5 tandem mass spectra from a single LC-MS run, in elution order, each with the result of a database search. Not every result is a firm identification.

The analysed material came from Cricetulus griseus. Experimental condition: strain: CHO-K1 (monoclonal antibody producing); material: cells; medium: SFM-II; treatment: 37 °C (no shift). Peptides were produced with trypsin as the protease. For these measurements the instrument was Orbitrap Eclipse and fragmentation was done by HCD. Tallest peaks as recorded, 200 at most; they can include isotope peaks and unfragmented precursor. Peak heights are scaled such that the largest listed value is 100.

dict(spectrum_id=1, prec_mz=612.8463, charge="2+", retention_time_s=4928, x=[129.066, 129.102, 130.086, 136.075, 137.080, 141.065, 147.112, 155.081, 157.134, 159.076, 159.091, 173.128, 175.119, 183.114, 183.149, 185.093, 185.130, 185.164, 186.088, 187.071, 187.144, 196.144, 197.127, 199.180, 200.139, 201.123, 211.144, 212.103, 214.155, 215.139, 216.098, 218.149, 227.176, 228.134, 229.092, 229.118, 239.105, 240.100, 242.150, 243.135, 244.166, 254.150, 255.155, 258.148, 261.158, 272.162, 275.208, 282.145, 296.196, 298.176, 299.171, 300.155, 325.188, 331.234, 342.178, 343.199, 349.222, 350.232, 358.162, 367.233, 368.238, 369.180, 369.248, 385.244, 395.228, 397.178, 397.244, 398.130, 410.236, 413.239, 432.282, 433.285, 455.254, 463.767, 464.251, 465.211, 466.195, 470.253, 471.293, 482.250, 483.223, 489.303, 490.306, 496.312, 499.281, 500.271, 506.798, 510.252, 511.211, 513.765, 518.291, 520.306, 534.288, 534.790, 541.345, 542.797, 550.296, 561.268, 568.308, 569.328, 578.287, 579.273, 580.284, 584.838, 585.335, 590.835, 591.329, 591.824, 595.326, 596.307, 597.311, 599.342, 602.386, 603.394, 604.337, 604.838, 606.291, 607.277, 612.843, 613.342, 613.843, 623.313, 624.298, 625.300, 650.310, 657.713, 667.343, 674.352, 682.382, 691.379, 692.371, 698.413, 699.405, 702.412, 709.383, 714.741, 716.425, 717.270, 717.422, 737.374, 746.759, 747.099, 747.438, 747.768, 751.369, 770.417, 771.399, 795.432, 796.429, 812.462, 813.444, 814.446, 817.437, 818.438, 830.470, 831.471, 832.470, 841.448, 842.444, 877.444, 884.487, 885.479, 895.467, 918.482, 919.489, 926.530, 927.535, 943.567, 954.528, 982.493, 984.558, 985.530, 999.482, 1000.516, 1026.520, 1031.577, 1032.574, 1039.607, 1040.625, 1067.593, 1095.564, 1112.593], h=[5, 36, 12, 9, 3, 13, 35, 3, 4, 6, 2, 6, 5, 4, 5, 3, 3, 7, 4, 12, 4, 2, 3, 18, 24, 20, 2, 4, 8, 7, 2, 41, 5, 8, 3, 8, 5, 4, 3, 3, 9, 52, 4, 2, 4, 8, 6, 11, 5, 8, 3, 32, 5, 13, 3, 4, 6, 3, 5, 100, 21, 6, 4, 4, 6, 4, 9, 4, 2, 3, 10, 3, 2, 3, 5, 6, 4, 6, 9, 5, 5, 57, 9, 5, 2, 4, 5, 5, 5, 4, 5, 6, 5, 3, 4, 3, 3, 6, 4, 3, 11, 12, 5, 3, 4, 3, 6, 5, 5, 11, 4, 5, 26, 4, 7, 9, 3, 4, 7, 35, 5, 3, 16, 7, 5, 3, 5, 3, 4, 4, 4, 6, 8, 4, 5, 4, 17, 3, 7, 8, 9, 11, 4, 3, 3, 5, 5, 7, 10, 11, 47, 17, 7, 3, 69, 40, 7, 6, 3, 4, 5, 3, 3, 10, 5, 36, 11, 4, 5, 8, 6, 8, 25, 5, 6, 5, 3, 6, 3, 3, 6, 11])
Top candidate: not identified

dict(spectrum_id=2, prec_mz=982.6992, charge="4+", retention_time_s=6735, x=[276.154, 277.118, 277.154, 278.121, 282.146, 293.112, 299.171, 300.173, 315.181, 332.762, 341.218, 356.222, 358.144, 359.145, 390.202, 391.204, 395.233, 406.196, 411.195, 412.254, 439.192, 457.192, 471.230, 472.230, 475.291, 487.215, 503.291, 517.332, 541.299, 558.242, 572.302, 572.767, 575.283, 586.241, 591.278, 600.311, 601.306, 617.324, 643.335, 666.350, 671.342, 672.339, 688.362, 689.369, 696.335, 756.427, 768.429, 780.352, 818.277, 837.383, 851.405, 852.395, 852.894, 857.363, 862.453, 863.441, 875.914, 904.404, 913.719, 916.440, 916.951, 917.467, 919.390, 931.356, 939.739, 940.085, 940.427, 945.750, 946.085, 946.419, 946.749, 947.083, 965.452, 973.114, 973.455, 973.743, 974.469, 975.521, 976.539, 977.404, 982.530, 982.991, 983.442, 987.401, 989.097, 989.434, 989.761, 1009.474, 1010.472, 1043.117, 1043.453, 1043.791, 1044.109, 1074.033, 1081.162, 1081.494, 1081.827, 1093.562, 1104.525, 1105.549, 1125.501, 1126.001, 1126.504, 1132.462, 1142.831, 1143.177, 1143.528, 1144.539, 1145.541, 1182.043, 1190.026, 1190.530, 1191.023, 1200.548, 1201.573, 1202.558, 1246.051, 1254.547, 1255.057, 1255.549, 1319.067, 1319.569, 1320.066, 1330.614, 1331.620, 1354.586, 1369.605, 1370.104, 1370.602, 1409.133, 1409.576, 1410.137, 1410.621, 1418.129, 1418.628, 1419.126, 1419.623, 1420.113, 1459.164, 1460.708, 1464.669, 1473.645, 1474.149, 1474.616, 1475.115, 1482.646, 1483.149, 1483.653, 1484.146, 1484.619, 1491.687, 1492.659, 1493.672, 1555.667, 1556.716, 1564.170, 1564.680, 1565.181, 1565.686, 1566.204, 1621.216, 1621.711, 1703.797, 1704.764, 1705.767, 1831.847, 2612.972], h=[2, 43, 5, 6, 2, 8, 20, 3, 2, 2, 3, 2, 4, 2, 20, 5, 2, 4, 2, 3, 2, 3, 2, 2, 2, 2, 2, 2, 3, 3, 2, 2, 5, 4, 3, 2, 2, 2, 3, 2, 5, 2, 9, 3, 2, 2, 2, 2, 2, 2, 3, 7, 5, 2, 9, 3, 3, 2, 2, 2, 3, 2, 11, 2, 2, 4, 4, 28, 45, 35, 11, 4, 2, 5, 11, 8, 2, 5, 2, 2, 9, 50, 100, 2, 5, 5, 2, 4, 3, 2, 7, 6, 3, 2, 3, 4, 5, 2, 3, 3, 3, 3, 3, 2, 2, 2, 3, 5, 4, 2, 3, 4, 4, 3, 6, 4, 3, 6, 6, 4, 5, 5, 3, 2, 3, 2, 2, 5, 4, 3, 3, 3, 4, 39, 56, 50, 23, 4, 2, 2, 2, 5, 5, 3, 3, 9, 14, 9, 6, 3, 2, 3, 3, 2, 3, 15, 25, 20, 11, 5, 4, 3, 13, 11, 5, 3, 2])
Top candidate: FEIINAIYEPTEEECEWKPDEEEEISEELKEK
Reliability: confident, 99%
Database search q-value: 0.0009
Residues whose order the peaks leave open: F1-E2, C15-E16, P19-D20, S26-E28, L29-K30, E31-K32
Fragment matches:
276.15,y_2
277.12,b_2
277.15,int(IY)
278.12,b_2 13C
293.11,int(YE)
299.17,int(INA)
300.17,int(INA) 13C
315.18,y_5-NH3^2
341.22,int(IIN)
390.20,b_3
391.20,b_3 13C
406.20,int(IYE)
412.25,int(IINA)
457.19,int(EPTE)
475.29,a_4
503.29,b_4
517.33,y_4
600.31,b_5-NH3
617.32,b_5
671.34,b_6-NH3
688.36,b_6
689.37,b_6 13C
852.40,y_14^2
852.89,y_14^2 13C
862.45,y_7
916.44,y_15^2
945.75,y_23^3
946.09,y_23^3 13C
946.42,y_23^3 13C2
946.75,y_23^3 13C3
975.52,y_8
1009.47,y_16^2
1043.12,y_25^3
1043.45,y_25^3 13C
1043.79,y_25^3 13C2
1093.56,b_9
1125.50,y_18^2
1126.00,y_18^2 13C
1126.50,y_18^2 13C2
1190.03,y_19^2
1190.53,y_19^2 13C
1191.02,y_19^2 13C2
1246.05,y_20-NH3^2
1254.55,y_20^2
1255.06,y_20^2 13C
1255.55,y_20^2 13C2
1319.07,y_21^2
1319.57,y_21^2 13C
1320.07,y_21^2 13C2
1369.61,y_22^2
1370.10,y_22^2 13C
1370.60,y_22^2 13C2
1409.13,y_23-H2O^2
1418.13,y_23^2
1418.63,y_23^2 13C
1419.13,y_23^2 13C2
1419.62,y_23^2 13C3
1473.65,y_24-H2O^2
1474.15,y_24-H2O^2 13C
1482.65,y_24^2
1483.15,y_24^2 13C
1483.65,y_24^2 13C2
1484.15,y_24^2 13C3
1491.69,y_12
1555.67,y_25-NH3^2
1564.17,y_25^2
1564.68,y_25^2 13C
1565.18,y_25^2 13C2
1565.69,y_25^2 13C3
1703.80,y_14
1704.76,y_28-NH3^2
1831.85,y_15

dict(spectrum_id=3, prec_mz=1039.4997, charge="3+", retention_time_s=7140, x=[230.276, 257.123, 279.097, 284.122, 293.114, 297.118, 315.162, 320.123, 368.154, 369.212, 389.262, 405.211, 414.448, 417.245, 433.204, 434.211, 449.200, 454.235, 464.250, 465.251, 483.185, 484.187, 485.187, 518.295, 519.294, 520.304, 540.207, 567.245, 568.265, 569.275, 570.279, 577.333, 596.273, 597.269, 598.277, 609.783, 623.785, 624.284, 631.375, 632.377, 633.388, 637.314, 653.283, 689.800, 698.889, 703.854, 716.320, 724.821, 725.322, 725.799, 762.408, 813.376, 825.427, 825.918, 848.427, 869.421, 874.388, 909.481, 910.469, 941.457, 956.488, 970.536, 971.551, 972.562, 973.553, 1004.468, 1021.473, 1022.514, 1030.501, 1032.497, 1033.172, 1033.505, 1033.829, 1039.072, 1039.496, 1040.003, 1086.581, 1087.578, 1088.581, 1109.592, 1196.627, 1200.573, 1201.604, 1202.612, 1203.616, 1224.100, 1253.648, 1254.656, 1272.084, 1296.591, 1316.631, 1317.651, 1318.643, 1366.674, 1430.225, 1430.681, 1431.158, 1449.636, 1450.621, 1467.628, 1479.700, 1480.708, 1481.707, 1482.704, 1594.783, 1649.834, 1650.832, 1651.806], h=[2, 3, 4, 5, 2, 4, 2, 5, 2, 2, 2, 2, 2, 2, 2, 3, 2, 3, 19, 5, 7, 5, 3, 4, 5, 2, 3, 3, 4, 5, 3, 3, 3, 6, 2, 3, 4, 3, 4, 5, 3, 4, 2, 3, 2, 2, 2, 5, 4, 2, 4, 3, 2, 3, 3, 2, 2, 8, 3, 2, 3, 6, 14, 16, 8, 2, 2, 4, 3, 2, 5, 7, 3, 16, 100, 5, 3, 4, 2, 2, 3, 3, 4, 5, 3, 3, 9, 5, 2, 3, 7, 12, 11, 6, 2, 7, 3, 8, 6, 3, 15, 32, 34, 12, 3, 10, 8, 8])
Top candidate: Q[Deamidated]QGAGDLC[Carbamidomethyl]PSHLMAPADLGSSLFANIPGYK
Reliability: possible, 60%
Could also be: QQGAGDLC[Carbamidomethyl]PSHLMAPADLGSSLFANIPGYK at M+1 [unlikely, 20%]; QQ[Deamidated]GAGDLC[Carbamidomethyl]PSHLMAPADLGSSLFANIPGYK [unlikely, 5%]
Fragment matches, assuming the first:
257.12,int(QGA)
284.12,int(PAD)
297.12,b_3-H2O
368.15,b_4-H2O
464.25,y_4
465.25,y_4 13C
540.21,b_6-H2O
577.33,y_5
637.31,int(PSHLMA)
653.28,b_7-H2O
689.80,b_13-H2O^2
725.80,b_14-NH3^2
762.41,y_7
825.43,y_16^2
909.48,y_8
1039.50,prec^3
1109.59,y_10
1196.63,y_11
1253.65,y_12
1254.66,y_12 13C
1449.64,b_14-H2O
1467.63,b_14
1649.83,y_16
1650.83,y_16 13C

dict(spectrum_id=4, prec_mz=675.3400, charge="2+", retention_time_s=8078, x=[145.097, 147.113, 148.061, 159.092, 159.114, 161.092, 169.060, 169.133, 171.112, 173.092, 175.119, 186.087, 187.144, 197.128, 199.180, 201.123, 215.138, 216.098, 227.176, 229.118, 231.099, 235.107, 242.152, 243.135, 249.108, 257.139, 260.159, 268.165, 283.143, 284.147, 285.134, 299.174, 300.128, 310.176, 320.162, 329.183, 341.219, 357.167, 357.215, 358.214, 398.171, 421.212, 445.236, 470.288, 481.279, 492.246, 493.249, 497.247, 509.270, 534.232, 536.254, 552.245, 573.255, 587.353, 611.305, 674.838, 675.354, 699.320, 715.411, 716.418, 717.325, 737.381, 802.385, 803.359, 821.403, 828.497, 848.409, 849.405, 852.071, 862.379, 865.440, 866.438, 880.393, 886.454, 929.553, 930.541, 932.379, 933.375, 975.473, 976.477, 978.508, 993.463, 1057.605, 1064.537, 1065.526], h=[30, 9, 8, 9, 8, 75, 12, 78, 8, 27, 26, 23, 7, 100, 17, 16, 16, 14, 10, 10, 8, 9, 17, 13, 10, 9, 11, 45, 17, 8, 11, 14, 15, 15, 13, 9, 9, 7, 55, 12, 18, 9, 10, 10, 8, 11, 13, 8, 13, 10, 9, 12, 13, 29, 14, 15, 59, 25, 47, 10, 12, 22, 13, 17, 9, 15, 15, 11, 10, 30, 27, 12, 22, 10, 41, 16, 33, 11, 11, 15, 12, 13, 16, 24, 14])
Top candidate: TAFYSFYLPVAA
Reliability: confident, 99%
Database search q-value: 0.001
Residues whose order the peaks leave open: T1-A2, Y4-F6
Fragment matches:
145.10,a_2
161.09,y_2
173.09,b_2
242.15,y_3-H2O
260.16,y_3
268.17,int(PVA)
320.16,b_3
357.22,y_4
398.17,int(FYS)
470.29,y_5
552.25,b_5-H2O
699.32,b_6-H2O
717.33,b_6
862.38,b_7-H2O
880.39,b_7
975.47,b_8-H2O
993.46,b_8

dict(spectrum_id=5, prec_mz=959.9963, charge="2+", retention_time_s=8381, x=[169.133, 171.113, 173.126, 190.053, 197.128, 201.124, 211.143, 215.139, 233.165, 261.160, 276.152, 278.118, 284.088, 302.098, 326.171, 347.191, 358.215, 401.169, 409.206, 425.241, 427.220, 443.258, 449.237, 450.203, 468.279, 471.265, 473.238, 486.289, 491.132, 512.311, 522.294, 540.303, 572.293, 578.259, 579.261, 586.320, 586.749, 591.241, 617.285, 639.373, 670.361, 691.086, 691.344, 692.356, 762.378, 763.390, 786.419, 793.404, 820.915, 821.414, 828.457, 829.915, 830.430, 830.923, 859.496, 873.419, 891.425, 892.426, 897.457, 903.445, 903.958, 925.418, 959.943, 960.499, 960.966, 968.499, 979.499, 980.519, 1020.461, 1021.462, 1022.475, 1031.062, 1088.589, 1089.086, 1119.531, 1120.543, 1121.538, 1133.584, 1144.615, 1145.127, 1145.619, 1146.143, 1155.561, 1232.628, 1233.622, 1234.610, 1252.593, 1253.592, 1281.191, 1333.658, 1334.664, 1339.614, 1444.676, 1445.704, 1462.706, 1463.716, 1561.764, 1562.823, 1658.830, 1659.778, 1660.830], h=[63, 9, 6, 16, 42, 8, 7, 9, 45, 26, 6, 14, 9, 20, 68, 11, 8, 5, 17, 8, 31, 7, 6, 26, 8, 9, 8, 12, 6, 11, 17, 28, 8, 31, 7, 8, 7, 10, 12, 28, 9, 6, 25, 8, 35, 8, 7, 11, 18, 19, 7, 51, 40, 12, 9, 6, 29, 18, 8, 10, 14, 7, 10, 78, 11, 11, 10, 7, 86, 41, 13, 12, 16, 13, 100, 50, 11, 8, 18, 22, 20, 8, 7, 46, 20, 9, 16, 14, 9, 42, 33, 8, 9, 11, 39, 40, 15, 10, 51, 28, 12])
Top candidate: IFPVETLVEEAIQCAEK
Reliability: confident, 99%
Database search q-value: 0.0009
Residues whose order the peaks leave open: E16-K17
Fragment matches:
169.13,int(PV-CO)
197.13,int(PV)
215.14,int(TL)
233.17,a_2
261.16,b_2
276.15,y_2
326.17,int(PVE)
347.19,y_3
358.22,b_3
427.22,int(PVET)
450.20,y_4
473.24,int(FPVE)
540.30,int(PVETL)
578.26,y_5
579.26,y_5 13C
586.32,b_5
639.37,int(PVETLV)
691.34,y_6
762.38,y_7
820.92,y_15-H2O^2
821.41,y_15-H2O^2 13C
829.92,y_15^2
873.42,y_8-H2O
891.43,y_8
892.43,y_8 13C
903.45,y_16^2
1020.46,y_9
1021.46,y_9 13C
1119.53,y_10
1120.54,y_10 13C
1121.54,y_10 13C2
1232.63,y_11
1233.62,y_11 13C
1333.66,y_12
1334.66,y_12 13C
1444.68,y_13-H2O
1445.70,y_13-NH3
1462.71,y_13
1463.72,y_13 13C
1561.76,y_14
1658.83,y_15